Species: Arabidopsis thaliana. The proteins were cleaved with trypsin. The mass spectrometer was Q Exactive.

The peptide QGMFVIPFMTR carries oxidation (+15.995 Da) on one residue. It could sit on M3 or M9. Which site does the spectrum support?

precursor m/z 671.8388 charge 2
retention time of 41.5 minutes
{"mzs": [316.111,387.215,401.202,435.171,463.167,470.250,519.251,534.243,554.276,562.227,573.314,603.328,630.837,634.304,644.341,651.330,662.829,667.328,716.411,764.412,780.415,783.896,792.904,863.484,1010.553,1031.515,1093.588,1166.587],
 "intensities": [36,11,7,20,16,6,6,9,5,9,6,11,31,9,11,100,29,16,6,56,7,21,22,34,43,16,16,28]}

Agreement with y(5) at 651.330, y(6) at 764.412 and y(8) at 1010.553 is found for M3 but not for M9. The modification is on M3: QGM[Oxidation]FVIPFMTR.

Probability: 0.99
Annotated peaks:
  463.167 b(4)-NH3
  554.276 y(4)
  634.304 y(5)-NH3
  651.330 y(5)
  662.829 precursor-H2O²⁺
  764.412 y(6)
  863.484 y(7)
  1010.553 y(8)
  1093.588 y(9)-CH4SO